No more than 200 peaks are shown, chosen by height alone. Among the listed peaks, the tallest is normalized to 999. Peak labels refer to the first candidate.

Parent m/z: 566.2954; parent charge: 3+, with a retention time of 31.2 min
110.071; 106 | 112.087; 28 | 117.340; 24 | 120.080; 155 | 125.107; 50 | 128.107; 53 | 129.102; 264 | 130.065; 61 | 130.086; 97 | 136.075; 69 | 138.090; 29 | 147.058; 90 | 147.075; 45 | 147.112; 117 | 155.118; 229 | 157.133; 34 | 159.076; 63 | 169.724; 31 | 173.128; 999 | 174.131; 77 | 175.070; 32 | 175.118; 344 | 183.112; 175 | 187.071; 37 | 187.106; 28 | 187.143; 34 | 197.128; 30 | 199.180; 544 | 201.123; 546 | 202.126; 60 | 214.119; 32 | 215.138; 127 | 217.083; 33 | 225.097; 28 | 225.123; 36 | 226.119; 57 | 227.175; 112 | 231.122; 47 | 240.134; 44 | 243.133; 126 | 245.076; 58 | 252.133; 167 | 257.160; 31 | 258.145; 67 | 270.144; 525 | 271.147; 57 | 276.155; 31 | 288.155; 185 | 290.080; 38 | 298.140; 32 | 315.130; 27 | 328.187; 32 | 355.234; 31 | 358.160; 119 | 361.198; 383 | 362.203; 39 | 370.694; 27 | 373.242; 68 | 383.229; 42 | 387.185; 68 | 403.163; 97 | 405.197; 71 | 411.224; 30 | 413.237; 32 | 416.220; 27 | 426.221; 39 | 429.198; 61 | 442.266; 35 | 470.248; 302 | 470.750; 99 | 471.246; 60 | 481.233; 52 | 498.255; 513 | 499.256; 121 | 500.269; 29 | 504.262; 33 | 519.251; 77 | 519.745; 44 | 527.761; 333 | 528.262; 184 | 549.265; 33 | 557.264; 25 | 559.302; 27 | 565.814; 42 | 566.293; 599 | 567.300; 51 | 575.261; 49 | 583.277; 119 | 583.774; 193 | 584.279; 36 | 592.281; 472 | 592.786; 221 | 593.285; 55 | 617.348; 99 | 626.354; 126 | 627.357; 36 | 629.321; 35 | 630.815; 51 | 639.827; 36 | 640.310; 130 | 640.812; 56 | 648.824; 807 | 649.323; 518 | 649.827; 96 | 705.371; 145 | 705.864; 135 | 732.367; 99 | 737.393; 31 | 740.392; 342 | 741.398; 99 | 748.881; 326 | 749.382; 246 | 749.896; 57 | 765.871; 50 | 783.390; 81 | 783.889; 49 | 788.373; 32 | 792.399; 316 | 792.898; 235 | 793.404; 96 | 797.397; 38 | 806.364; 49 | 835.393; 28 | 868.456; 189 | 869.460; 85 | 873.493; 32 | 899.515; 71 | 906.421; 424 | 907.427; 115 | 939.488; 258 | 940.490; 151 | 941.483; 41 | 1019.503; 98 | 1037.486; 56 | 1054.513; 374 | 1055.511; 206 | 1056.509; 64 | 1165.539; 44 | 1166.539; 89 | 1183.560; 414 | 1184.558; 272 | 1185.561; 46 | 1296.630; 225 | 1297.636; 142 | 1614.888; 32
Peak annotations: H immonium 110.071; R-NH3 immonium 112.087; int(SS-CO) 147.075; int(DA-CO) 159.076; a2 173.128; a2 13C 174.131; int(SS) 175.070; y1 175.118; b2-H2O 183.112; int(DA) 187.071; int(IL-CO) 199.180; b2 201.123; b2 13C 202.126; int(LE-CO) 215.138; int(ED-CO) 217.083; int(LE-H2O) 225.123; int(IL) 227.175; int(LE) 243.133; int(ED) 245.076; b3-H2O 270.144; b3-H2O 13C 271.147; b3 288.155; int(DAQ) 315.130; int(LED) 358.160; y2 361.198; y2 13C 362.203; b4-H2O 383.229; y6-NH3(2+) 426.221; int(LEDA) 429.198; y7(2+) 470.248; y7(2+) 13C 470.750; int(ILED) 471.246; y3-NH3 481.233; y3 498.255; y3 13C 499.256; y8-NH3(2+) 519.251; y8(2+) 527.761; y8(2+) 13C 528.262; precursor(3+) 566.293; y9-H2O(2+) 583.277; y9-NH3(2+) 583.774; y9-NH3(2+) 13C 584.279; y9(2+) 592.281; y9(2+) 13C 592.786; y9(2+) 13C2 593.285; y4 626.354; y4 13C 627.357; y10-H2O(2+) 639.827; y10-NH3(2+) 640.310; y10-NH3(2+) 13C 640.812; y10(2+) 648.824; y10(2+) 13C 649.323; y10(2+) 13C2 649.827; y11(2+) 705.371; y5 740.392; y5 13C 741.398; y12(2+) 748.881; y12(2+) 13C 749.382; y13-H2O(2+) 783.390; y13-H2O(2+) 13C 783.889; y13(2+) 792.399; y13(2+) 13C 792.898; y13(2+) 13C2 793.404; y6 868.456; y6 13C 869.460; y7 939.488; y7 13C 940.490; y8-NH3 1037.486; y8 1054.513; y8 13C 1055.511; y8 13C2 1056.509; y9-H2O 1165.539; y9-NH3 1166.539; y9 1183.560; y9 13C 1184.558; y9 13C2 1185.561; y10 1296.630; y10 13C 1297.636
Putative IDs: {"LSSILEDAQNKHWR": "firm"}
Elemental formula: C74H117N23O23
Calculated monoisotopic mass: 1695.8693 Da
Mass error: -2.9 ppm
Matched intensity: 77%
Backbone bonds with an ion: 13 of 13
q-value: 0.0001
Residues whose order the peaks leave open: none

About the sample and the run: Proteolytic enzyme: trypsin. Instrument: Orbitrap Exploris 480; fragmentation: HCD.